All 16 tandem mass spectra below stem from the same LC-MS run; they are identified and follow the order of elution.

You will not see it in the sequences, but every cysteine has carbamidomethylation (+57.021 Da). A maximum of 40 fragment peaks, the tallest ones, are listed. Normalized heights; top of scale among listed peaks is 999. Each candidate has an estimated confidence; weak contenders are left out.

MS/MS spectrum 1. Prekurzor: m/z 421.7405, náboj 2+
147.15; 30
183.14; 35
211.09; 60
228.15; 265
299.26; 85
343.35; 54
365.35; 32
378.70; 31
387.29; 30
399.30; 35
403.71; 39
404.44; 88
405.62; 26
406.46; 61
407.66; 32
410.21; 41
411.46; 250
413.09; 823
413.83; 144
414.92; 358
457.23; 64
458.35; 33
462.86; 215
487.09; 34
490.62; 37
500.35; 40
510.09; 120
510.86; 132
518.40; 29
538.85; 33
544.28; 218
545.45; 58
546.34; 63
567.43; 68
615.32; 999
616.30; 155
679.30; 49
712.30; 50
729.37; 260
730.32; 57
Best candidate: INASNPVK
How sure: 99%
Alternatives: -
Modified residues: none; Elemental formula: C36H63N11O12; Calculated mass: 841.4658 Da; Neutral mass: 841.466 Da
Ions assigned: {"615.32": "y6", "413.09": "prec-18^2", "228.15": "b2", "729.37": "y7", "544.28": "y5", "616.30": "y6 M+1", "299.26": "b3 or y6-18^2", "457.23": "y4", "211.09": "b2-17", "545.45": "y5 M+1", "730.32": "y7 M+1", "343.35": "y3", "712.30": "y7-17", "679.30": "b7-17", "500.35": "b5", "365.35": "y7^2", "147.15": "y1"}

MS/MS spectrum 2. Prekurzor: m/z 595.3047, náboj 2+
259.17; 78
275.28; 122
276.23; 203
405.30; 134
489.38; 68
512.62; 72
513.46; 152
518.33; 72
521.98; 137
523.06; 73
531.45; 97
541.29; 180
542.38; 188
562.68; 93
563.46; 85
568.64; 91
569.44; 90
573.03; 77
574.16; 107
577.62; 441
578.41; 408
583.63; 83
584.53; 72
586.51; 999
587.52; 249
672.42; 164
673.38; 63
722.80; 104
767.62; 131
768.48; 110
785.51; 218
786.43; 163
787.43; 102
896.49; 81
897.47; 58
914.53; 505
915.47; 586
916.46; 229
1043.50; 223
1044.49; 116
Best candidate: FQELMHEKK
How sure: 99%
Alternatives: -
Modified residues: none; Elemental formula: C53H84N14O15S; Calculated mass: 1188.5961 Da; Neutral mass: 1188.595 Da
Ions assigned: {"586.51": "prec-18^2", "915.47": "b7", "914.53": "y7", "916.46": "b7 M+1", "1043.50": "b8", "785.51": "y6", "276.23": "b2", "541.29": "y4", "672.42": "y5", "786.43": "b6", "521.98": "y8^2", "405.30": "b3", "275.28": "y2", "1044.49": "b8 M+1", "787.43": "b6 M+1", "896.49": "y7-18", "259.17": "b2-17", "518.33": "b4", "673.38": "y5 M+1"}

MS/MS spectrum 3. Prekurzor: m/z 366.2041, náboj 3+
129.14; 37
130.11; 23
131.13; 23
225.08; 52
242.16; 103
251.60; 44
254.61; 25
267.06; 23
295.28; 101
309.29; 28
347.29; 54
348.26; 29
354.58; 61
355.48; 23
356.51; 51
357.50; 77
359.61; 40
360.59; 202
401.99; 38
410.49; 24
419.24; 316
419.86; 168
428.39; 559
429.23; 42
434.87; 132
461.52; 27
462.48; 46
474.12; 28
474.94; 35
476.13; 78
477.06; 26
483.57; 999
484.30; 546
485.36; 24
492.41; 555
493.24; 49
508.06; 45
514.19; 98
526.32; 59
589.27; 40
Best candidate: IQEHLESLK
How sure: 99%
Alternatives: -
Modified residues: none; Elemental formula: C48H81N13O16; Calculated mass: 1095.5924 Da; Neutral mass: 1095.590 Da
Ions assigned: {"428.39": "y7^2", "492.41": "y8^2", "419.24": "b7^2", "242.16": "b2 or y2-18", "295.28": "y5^2", "476.13": "y4", "347.29": "y3", "225.08": "b2-17", "508.06": "b4", "589.27": "y5", "477.06": "y4 M+1", "254.61": "b4^2"}

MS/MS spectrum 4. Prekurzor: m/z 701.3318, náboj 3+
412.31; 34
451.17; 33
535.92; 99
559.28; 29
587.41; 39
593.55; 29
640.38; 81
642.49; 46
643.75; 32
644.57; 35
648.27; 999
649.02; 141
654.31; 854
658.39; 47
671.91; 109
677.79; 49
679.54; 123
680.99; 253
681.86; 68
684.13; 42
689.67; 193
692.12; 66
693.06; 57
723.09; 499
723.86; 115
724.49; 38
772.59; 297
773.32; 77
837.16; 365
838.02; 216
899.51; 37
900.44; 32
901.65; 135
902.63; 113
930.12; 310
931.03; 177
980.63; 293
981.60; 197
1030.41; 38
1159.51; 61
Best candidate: AATGEEVSATDLGGAQLHCSK
How sure: 99%
Alternatives: -
Modified residues: only the fixed ones; Elemental formula: C85H140N26O34S; Calculated mass: 2100.9746 Da; Neutral mass: 2100.974 Da
Ions assigned: {"654.31": "y19^3", "723.09": "y14^2", "837.16": "y16^2", "930.12": "y18^2", "772.59": "y15^2 or y6", "980.63": "y19^2", "901.65": "y17^2", "679.54": "y13^2", "535.92": "y10^2", "640.38": "b7-18", "677.79": "y20^3", "658.39": "b7", "899.51": "b10-18", "412.31": "b5-18", "643.75": "y12^2", "559.28": "b6"}

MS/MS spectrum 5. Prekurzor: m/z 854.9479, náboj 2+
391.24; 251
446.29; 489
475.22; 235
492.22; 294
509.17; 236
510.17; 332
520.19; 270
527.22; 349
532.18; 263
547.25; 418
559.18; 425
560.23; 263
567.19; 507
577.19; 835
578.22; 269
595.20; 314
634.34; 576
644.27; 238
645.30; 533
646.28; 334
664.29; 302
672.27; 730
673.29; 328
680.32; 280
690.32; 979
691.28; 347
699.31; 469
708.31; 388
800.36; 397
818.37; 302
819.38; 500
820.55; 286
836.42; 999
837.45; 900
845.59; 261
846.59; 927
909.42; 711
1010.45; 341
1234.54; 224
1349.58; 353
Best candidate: NREGIEPLPVEDVNK
How sure: 90%
Alternatives: -
Modified residues: none; Elemental formula: C73H121N21O26; Calculated mass: 1707.8792 Da; Neutral mass: 1707.881 Da
Ions assigned: {"909.42": "b8", "699.31": "b6", "800.36": "y7", "1349.58": "b12", "1010.45": "y9", "475.22": "y4", "1234.54": "b11"}

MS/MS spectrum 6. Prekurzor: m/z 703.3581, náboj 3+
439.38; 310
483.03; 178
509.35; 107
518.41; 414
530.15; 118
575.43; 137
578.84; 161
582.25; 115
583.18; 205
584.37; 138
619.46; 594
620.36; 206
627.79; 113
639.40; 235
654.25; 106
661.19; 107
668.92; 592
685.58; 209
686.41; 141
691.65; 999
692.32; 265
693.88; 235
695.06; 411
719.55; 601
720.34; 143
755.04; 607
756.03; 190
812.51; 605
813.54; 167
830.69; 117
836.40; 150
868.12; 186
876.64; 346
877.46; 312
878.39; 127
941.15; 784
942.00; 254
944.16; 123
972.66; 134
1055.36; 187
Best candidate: QVEQDATVSDASPHIVNIGK
How sure: 99%
Alternatives: -
Modified residues: none; Elemental formula: C89H146N26O33; Calculated mass: 2107.0546 Da; Neutral mass: 2107.052 Da
Ions assigned: {"941.15": "y18^2", "755.04": "y15^2", "812.51": "y16^2", "719.55": "y14^2", "619.46": "y12^2", "668.92": "y13^2", "518.41": "y10^2", "876.64": "y17^2", "439.38": "y8^2", "583.18": "b5-17", "483.03": "y9^2", "972.66": "b19-18^2", "944.16": "b18-18^2", "530.15": "y5", "582.25": "b5-18", "627.79": "y18^3", "654.25": "b6-17"}

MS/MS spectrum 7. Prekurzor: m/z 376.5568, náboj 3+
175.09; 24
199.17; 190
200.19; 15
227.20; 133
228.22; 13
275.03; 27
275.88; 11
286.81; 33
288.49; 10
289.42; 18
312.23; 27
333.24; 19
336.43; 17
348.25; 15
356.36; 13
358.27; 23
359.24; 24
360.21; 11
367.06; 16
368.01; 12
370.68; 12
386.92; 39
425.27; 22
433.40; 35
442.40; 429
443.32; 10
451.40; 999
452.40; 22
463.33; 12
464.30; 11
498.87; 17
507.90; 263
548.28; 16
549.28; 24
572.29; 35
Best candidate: LLETVFIHR
How sure: 99%
Alternatives: -
Modified residues: none; Elemental formula: C53H86N14O13; Calculated mass: 1126.6499 Da; Neutral mass: 1126.649 Da
Ions assigned: {"451.40": "y7^2", "442.40": "y7-18^2", "507.90": "y8^2", "199.17": "a2", "227.20": "b2", "386.92": "y6^2", "572.29": "y4", "286.81": "y4^2", "312.23": "y2", "175.09": "y1", "425.27": "y3"}

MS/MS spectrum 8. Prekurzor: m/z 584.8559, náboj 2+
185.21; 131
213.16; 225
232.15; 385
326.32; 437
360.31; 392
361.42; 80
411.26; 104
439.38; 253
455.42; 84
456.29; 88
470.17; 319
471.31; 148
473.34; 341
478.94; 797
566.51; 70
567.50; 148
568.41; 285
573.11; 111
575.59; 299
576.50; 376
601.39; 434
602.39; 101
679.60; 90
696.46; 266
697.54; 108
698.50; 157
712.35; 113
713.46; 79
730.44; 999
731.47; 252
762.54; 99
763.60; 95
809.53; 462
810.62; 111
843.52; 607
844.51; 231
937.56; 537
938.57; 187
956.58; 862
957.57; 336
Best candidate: VILLEQIQGR
How sure: 99%
Alternatives: -
Modified residues: none; Elemental formula: C52H93N15O15; Calculated mass: 1167.6976 Da; Neutral mass: 1167.697 Da
Ions assigned: {"730.44": "y6", "956.58": "y8", "478.94": "y8^2", "843.52": "y7", "937.56": "b8", "809.53": "b7", "326.32": "b3", "601.39": "y5", "360.31": "y3", "232.15": "y2", "473.34": "y4", "957.57": "y8 M+1", "568.41": "b5", "696.46": "b6", "439.38": "b4", "731.47": "y6 M+1", "844.51": "y7 M+1", "213.16": "b2", "185.21": "a2", "712.35": "y6-18", "810.62": "b7 M+1", "697.54": "b6 M+1", "602.39": "y5 M+1", "456.29": "y4-17", "361.42": "y3 M+1"}

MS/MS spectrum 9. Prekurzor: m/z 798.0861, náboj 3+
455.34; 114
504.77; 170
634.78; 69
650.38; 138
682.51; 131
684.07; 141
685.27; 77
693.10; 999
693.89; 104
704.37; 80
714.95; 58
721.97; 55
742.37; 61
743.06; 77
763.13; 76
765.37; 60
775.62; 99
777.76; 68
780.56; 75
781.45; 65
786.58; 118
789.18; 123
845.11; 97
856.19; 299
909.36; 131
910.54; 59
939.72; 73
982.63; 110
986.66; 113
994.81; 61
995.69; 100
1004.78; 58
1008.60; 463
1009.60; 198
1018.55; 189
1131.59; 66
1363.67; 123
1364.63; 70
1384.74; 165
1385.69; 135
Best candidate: QAAIAAGVQVVPGSDGPVASIEEAR
How sure: 90%
Alternatives: -
Modified residues: none; Elemental formula: C102H170N30O36; Calculated mass: 2391.2394 Da; Neutral mass: 2391.236 Da
Ions assigned: {"693.10": "y14^2", "1008.60": "b11", "856.19": "y17^2", "1384.74": "y14", "684.07": "y14-18^2", "1385.69": "y14 M+1", "682.51": "b8", "455.34": "b5", "775.62": "y7", "845.11": "b19^2", "704.37": "y6", "742.37": "y15^2"}

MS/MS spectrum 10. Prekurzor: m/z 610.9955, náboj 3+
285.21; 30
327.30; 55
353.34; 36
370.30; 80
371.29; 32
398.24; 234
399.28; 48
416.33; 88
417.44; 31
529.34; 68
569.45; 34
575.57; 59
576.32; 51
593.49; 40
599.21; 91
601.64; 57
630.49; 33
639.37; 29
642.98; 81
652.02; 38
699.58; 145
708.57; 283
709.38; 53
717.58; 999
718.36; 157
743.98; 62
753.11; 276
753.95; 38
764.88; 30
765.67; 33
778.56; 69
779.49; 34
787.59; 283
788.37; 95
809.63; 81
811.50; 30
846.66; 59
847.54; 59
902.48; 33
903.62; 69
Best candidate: GGVLAPGSAFQDTTLLQR
How sure: 90%
Alternatives: -
Modified residues: none; Elemental formula: C80H131N23O26; Calculated mass: 1829.9636 Da; Neutral mass: 1829.965 Da
Ions assigned: {"717.58": "y13^2", "708.57": "b15^2 or y13-18^2", "753.11": "y14^2", "398.24": "b5", "699.58": "b15-18^2", "416.33": "y3", "642.98": "b14-18^2", "809.63": "y15^2", "370.30": "a5", "529.34": "y4", "846.66": "y7", "327.30": "b4", "652.02": "b14^2", "630.49": "y5", "417.44": "y3 M+1", "285.21": "y2-18", "639.37": "b8"}

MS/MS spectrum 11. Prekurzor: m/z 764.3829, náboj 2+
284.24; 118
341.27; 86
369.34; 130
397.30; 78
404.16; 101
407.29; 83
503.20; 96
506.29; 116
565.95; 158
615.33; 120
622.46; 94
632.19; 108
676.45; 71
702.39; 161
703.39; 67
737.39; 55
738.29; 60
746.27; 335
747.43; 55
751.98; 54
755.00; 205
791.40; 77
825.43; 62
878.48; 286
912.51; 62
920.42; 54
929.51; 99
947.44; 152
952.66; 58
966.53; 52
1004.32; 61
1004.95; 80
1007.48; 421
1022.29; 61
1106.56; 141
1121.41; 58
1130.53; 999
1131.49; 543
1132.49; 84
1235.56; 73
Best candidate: EYEVESDGIVLFK
How sure: 99%
Alternatives: -
Modified residues: none; Elemental formula: C70H106N14O24; Calculated mass: 1526.7504 Da; Neutral mass: 1526.751 Da
Ions assigned: {"1007.48": "y9", "878.48": "y8", "1106.56": "y10", "506.29": "y4", "632.19": "b5-18", "404.16": "b3-18", "503.20": "b4-18", "407.29": "y3", "791.40": "y7", "1235.56": "y11", "676.45": "y6", "1022.29": "b9", "1004.32": "b9-18", "1121.41": "b10", "737.39": "b6"}

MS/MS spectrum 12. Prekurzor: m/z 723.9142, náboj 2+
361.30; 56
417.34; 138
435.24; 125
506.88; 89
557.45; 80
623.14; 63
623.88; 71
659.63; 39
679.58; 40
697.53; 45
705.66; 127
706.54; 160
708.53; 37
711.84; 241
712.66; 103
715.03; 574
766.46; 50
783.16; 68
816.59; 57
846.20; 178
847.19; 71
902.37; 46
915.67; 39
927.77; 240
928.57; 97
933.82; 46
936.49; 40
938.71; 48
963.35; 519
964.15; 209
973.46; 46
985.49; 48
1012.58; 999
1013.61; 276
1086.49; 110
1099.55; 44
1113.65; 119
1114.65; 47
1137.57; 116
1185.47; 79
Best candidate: YGLTPVVQDLITK
How sure: 99%
Alternatives: -
Modified residues: none; Elemental formula: C67H111N15O20; Calculated mass: 1445.8130 Da; Neutral mass: 1445.814 Da
Ions assigned: {"1012.58": "y9", "715.03": "prec-18^2", "1013.61": "y9 M+1", "417.34": "b4-18", "435.24": "b4", "1113.65": "y10", "1086.49": "b10", "506.88": "y9^2", "557.45": "y10^2", "816.59": "y7", "361.30": "y3", "1114.65": "y10 M+1", "973.46": "b9", "915.67": "y8"}

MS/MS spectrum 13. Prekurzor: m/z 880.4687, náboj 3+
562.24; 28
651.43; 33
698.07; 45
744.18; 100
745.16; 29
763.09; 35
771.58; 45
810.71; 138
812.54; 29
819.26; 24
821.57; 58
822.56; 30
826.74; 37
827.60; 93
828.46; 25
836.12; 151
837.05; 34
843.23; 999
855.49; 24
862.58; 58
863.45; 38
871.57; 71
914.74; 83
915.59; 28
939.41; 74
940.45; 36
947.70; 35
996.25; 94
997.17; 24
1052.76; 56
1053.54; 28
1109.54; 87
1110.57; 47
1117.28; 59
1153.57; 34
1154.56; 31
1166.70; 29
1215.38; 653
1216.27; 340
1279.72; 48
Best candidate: IPPVELYPEDTPTKPLNAQELFK
How sure: 90%
Alternatives: -
Modified residues: none; Elemental formula: C123H191N27O37; Calculated mass: 2638.3894 Da; Neutral mass: 2638.384 Da
Ions assigned: {"843.23": "y22^3", "1215.38": "y21^2", "810.71": "y21^3", "744.18": "y13^2", "996.25": "y17^2", "914.74": "y16^2", "1153.57": "b10", "1154.56": "b10 M+1", "1166.70": "y20^2", "812.54": "b7"}

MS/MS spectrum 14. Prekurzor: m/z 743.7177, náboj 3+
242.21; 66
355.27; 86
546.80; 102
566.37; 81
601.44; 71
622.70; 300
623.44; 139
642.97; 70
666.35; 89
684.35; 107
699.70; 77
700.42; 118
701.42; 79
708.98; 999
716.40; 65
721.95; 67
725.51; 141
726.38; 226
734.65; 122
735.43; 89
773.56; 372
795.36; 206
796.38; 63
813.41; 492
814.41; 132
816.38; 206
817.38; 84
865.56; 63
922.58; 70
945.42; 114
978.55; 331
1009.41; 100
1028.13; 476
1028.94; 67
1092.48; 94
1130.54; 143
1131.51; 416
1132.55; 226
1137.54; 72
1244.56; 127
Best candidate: LTVADALEPVQFEDGQEIVR
How sure: 90%
Alternatives: -
Modified residues: none; Elemental formula: C98H157N25O34; Calculated mass: 2228.1325 Da; Neutral mass: 2228.131 Da
Ions assigned: {"708.98": "y12^2", "813.41": "b8", "1028.13": "b19^2", "773.56": "y13^2", "978.55": "b18^2", "795.36": "b8-18", "816.38": "y7", "814.41": "b8 M+1", "945.42": "y8", "684.35": "b7", "546.80": "y9^2", "1009.41": "b10", "1092.48": "y9", "666.35": "b7-18", "817.38": "y7 M+1", "699.70": "y12-18^2", "1137.54": "b11", "642.97": "b12^2", "796.38": "b8-18 M+1", "865.56": "y15^2"}

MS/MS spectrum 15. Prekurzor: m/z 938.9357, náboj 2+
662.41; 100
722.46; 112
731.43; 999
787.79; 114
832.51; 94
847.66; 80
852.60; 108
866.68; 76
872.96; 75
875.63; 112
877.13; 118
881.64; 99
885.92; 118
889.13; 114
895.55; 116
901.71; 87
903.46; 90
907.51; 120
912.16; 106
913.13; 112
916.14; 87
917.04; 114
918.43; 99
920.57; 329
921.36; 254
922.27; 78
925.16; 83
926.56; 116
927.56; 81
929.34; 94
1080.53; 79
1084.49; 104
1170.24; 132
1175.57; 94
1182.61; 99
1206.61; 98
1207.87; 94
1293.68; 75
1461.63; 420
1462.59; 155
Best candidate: (+42.01)-MEIPASGDQIMELTGDK
How sure: 90%
Alternatives: -
Modified residues: acetylation on the N-terminus; Elemental formula: C78H129N19O30S2; Calculated mass: 1875.8594 Da; Neutral mass: 1875.857 Da
Ions assigned: {"731.43": "y14^2", "1461.63": "y14", "1462.59": "y14 M+1", "852.60": "y16^2", "1084.49": "b10", "662.41": "y6", "1206.61": "y11", "1293.68": "y12"}

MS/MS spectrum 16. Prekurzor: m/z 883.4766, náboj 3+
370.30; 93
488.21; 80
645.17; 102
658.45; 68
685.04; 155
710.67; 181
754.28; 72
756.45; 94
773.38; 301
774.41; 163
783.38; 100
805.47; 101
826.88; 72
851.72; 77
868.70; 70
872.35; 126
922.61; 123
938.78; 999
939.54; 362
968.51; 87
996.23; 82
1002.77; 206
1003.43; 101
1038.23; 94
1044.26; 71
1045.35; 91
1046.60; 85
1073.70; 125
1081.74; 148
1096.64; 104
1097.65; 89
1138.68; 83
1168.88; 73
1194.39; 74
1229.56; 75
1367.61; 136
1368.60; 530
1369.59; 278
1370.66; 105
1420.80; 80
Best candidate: FQQVAAQPGQSSPLLQYFGILLDK
How sure: 90%
Alternatives: -
Modified residues: none; Elemental formula: C123H190N30O35; Calculated mass: 2647.4010 Da; Neutral mass: 2647.408 Da
Ions assigned: {"938.78": "y17^2", "773.38": "b7", "1002.77": "y18^2", "710.67": "y12^2", "774.41": "b7 M+1", "1073.70": "y20^2", "922.61": "b17^2", "1096.64": "y9", "645.17": "b6", "805.47": "y7", "1038.23": "y19^2", "756.45": "b7-17", "1097.65": "y9 M+1", "968.51": "y8", "996.23": "b18^2", "488.21": "y4", "1229.56": "b12", "1194.39": "b22^2", "754.28": "y13^2", "658.45": "y6"}

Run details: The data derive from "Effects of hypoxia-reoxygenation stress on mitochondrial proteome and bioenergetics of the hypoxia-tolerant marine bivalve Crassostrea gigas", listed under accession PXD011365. Species of origin: Magallana gigas. Sample details: material: gill mitochondria; extract: phosphoprotein-enriched mitochondrial proteins. The digest was prepared with trypsin. Fragmentation method: CID. Fragment m/z values are accurate only to about 0.5.